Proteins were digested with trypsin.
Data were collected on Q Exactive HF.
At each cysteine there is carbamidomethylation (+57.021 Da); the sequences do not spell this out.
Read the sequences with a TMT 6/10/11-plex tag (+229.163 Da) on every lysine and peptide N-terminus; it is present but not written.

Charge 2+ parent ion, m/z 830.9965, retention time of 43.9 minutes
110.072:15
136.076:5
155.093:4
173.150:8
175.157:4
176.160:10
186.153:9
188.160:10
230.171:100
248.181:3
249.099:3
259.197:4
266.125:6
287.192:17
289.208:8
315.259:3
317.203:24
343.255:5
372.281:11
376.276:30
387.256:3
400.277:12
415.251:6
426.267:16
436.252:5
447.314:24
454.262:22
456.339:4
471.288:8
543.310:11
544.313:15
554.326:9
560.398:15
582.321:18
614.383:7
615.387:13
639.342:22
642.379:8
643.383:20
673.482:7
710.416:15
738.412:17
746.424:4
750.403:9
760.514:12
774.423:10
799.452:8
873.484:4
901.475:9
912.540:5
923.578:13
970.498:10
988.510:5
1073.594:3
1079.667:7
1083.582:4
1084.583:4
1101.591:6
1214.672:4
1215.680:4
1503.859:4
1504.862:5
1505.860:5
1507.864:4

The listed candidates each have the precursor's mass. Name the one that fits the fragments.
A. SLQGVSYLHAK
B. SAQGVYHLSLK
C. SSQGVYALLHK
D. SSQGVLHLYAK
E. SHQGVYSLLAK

Select E (SHQGVYSLLAK). Series b and y, matched ions: 4 for A, 3 for B, 2 for C, 4 for D and 16 for E.

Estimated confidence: 99%
Peaks accounted for:
mz,ion
110.07,H immonium
136.08,Y immonium
230.17,intact tag
266.13,int(HQ)
289.21,a1
317.20,b1
376.28,y1
426.27,a2
436.25,b2-H2O
447.31,y2
454.26,b2
554.33,a3
560.40,y3
582.32,b3
639.34,b4
673.48,y4
710.42,a5
738.41,b5
760.51,y5
873.48,a6
901.48,b6
923.58,y6
970.50,b7-H2O
988.51,b7
1073.59,a8
1079.67,y8
1083.58,b8-H2O
1084.58,b8-H2O iso1
1101.59,b8
1214.67,b9
1215.68,b9 iso1